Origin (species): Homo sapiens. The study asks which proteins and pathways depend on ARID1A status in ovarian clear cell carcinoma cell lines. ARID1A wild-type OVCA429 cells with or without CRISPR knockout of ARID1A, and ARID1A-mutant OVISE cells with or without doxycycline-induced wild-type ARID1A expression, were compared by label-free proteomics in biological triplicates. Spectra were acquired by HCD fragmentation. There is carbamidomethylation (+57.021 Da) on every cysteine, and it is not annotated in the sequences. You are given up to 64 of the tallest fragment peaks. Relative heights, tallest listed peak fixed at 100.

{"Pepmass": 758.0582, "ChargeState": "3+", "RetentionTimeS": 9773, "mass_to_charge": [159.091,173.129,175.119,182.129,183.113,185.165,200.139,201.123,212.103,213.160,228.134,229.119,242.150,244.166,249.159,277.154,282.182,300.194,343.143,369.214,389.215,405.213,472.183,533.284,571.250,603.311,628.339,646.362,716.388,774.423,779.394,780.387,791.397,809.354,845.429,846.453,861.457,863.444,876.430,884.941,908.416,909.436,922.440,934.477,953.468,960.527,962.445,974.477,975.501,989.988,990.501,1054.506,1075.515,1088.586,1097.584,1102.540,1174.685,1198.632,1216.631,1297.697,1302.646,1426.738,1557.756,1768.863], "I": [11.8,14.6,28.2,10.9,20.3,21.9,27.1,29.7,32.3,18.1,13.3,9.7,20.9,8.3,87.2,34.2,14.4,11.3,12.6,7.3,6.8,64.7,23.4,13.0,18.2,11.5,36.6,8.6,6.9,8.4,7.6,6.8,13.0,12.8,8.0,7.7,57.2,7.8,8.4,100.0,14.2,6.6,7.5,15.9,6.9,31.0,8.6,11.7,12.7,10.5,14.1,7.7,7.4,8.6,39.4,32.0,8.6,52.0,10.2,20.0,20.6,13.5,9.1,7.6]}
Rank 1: YLQVPNMEVTHVSQLTWAR
Confidence in the match: 0.99
Close rivals: nothing close
Modifications: none
Chemical formula: C102H158N28O29S
Calculated monoisotopic mass: 2271.1470 Da
Protein's organism: Homo sapiens
Neutral mass: 2271.153 Da
Labelled peaks: y1 at 175.119 | y4 at 533.284 | y5 at 646.362 | y6 at 774.423 | y7 at 861.457 | y8 at 960.527 | y9 at 1097.584 | y10 at 1198.632 | y11 at 1297.697 | y12 at 1426.738 | y13^2 at 779.394 | y15 at 1768.863 | y15^2 at 884.941 | y16^2 at 934.477 | b2 at 277.154 | b3 at 405.213 | y15-NH3^2 at 876.430 | y17-NH3^2 at 989.988 | a2 at 249.159 | VT-CO internal at 173.129 | VT-H2O internal at 183.113 | QV-CO internal at 200.139 | VT internal at 201.123 | PN internal at 212.103 | QV internal at 228.134 | EV internal at 229.119 | LQ internal at 242.150 | PNM internal at 343.143 | PNME internal at 472.183 | PNMEV internal at 571.250 | immonium W at 159.091